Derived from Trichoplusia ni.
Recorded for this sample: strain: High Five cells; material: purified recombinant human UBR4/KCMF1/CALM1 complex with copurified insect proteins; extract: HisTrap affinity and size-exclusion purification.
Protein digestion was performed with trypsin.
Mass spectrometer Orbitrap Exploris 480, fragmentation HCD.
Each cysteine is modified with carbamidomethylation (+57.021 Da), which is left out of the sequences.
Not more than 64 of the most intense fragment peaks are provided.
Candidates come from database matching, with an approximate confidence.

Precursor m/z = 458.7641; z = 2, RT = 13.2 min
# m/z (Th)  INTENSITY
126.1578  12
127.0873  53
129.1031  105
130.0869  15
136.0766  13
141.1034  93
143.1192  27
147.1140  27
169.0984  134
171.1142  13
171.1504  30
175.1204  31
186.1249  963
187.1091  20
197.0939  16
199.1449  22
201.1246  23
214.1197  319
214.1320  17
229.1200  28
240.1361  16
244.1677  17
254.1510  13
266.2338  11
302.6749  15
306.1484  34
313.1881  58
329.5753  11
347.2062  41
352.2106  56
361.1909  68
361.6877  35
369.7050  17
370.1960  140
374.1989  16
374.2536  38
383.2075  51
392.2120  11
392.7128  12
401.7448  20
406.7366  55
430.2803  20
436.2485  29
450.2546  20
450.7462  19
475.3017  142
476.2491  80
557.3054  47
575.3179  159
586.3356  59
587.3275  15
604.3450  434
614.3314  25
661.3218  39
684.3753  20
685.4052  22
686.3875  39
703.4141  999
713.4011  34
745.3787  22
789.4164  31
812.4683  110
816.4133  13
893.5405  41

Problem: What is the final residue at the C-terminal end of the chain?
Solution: Lysine, i.e. K.

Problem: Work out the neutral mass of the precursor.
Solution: The expression (m/z − 1.00728) × 2 evaluates to 915.514 Da.

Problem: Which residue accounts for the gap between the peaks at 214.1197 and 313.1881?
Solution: Gap of 99.0684 observed, consistent with residue mass 99.0684 for valine (V).

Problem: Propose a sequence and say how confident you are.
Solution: NVVETARK [almost certain, 99%]

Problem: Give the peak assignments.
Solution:
y1+: 147.1140
y3+: 374.2536
y4+: 475.3017
y5+: 604.3450
y5++: 302.6749
y6+: 703.4141
y6++: 352.2106
y7++: 401.7448
b2+: 214.1197
b3+: 313.1881
y1-H2O+: 129.1031
y1-NH3+: 130.0869
y5-H2O+: 586.3356
y6-H2O+: 685.4052
y6-NH3+: 686.3875
b2-NH3+: 197.0939
a2+: 186.1249
parent-NH3++: 450.2546
VV-CO internal: 171.1504
VV internal: 199.1449
VE-CO internal: 201.1246
VE internal: 229.1200

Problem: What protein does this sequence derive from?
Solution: 28S ribosomal protein S17, mitochondrial (LOC113504861, A0A7E5WQV5), residues 4 to 11.

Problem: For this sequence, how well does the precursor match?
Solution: The mass error is -0.1 ppm, as the calculated m/z is 458.7642.

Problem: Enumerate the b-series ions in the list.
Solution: b2 and b3.